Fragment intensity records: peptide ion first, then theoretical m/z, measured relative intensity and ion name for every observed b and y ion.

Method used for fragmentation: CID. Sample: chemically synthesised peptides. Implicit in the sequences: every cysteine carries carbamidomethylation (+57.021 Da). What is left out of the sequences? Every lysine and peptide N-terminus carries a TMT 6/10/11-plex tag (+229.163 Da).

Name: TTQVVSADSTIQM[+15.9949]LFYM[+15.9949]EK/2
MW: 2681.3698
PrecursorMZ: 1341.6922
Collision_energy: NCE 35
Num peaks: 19
505.318 71 y2+
560.324 214 b3+
659.393 357 b4+
758.461 428 b5+
815.417 143 y4+
845.493 214 b6+
916.530 143 b7+
962.485 143 y5+
1012.500 143 y15++
1031.557 999 b8+
1062.034 71 y16++
1118.589 143 b9+
1176.587 214 y18++
1219.637 143 b10+
1222.605 71 y7+
1460.779 143 b12+
1651.827 214 y11+
1766.854 71 y12+
1924.923 143 y14+

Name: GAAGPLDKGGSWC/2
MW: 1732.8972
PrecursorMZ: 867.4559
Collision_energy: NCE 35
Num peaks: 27
287.192 60 b1+
358.229 130 b2+
365.128 10 y2+
429.266 140 b3+
486.287 110 b4+
566.203 10 y5+
576.289 10 y8++
583.340 10 b5+
584.858 140 b8++
613.369 100 b9++
624.816 10 y9++
641.880 70 b10++
685.396 300 b11++
688.845 20 y11++
696.424 100 b6+
724.364 10 y12++
778.435 480 b12++
811.451 999 b7+
923.461 899 y6+
1038.488 100 y7+
1151.572 10 y8+
1168.709 30 b8+
1248.624 120 y9+
1305.646 170 y10+
1369.784 10 b11+
1376.683 100 y11+
1447.720 30 y12+

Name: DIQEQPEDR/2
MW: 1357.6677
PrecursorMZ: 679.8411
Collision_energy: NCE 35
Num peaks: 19
290.146 330 y2+
322.654 20 y5++
345.197 509 b1+
387.175 10 y6++
419.188 20 y3+
451.204 20 y7++
458.281 170 b2+
507.746 20 y8++
516.241 320 y4+
586.340 380 b3+
644.300 589 y5+
715.382 829 b4+
773.342 130 y6+
843.441 999 b5+
901.401 190 y7+
940.494 40 b6+
1014.485 480 y8+
1069.536 480 b7+
1184.563 659 b8+

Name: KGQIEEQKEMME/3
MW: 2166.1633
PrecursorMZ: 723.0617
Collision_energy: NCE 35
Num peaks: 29
279.101 83 y2+
294.218 83 b1++
322.728 125 b2++
386.758 583 b3++
443.300 333 b4++
507.821 874 b5++
539.184 83 y4+
572.342 999 b6++
577.275 500 y7++
587.428 666 b1+
636.372 666 b7++
641.796 125 y8++
644.450 708 b2+
698.339 83 y9++
762.368 42 y10++
772.508 167 b3+
815.001 250 b8++
879.522 458 b9++
885.592 125 b4+
896.442 333 y5+
945.042 458 b10++
1010.562 167 b11++
1014.635 125 b5+
1024.500 250 y6+
1143.677 83 b6+
1153.543 291 y7+
1282.586 208 y8+
1395.670 42 y9+
1580.750 42 y11+